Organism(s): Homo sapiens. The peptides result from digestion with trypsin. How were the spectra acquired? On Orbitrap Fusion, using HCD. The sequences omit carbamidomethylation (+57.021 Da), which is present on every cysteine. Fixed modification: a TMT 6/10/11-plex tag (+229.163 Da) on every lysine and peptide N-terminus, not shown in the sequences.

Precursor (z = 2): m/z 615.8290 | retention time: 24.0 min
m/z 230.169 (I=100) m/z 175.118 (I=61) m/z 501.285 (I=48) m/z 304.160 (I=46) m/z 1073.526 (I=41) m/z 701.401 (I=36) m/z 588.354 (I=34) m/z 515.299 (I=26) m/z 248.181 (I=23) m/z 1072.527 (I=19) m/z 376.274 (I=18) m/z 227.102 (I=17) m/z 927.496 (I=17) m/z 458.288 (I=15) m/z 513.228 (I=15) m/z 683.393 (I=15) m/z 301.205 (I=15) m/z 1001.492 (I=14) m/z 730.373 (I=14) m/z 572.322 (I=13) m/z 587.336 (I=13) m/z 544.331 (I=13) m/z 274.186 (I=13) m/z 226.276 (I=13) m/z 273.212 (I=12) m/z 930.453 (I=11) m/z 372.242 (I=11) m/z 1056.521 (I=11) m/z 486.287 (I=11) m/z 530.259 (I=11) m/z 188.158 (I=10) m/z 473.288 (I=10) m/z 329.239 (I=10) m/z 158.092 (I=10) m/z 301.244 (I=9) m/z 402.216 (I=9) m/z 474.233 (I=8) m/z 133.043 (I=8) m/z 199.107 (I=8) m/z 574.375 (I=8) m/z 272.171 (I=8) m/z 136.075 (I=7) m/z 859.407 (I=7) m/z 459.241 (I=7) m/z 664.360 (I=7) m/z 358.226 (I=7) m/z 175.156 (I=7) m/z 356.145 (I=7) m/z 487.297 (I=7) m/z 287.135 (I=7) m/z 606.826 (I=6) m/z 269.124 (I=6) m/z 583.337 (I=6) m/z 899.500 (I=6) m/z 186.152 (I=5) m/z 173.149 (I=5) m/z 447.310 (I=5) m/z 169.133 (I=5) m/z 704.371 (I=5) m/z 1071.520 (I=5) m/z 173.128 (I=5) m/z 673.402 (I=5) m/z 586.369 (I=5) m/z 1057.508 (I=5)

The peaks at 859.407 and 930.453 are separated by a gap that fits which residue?
Here the gap is 71.046, a match for alanine (A) with its residue mass of 71.037.

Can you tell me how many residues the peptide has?
It contains 9 residues.

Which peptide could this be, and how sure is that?
1. AAELSPEER	very high, 99%

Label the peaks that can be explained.
158.092 -> y1-NH3, 175.118 -> y1, 230.169 -> whole tag, 273.212 -> a1, 287.135 -> y2-NH3, 301.205 -> b1, 304.160 -> y2, 356.145 -> internal PEE, 372.242 -> b2, 473.288 -> a3, 501.285 -> b3, 513.228 -> y4-NH3, 530.259 -> y4, 606.826 -> prec-H2O++, 673.402 -> a5, 683.393 -> b5-H2O, 701.401 -> b5, 730.373 -> y6, 859.407 -> y7, 899.500 -> a7, 927.496 -> b7, 930.453 -> y8, 1056.521 -> b8

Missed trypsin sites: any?
No site was missed.

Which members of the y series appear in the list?
y1, y2, y4, y6, y7 and y8.

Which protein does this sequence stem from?
RNA-binding E3 ubiquitin-protein ligase MEX3C (MEX3C, Q5U5Q3), residues 84 to 92.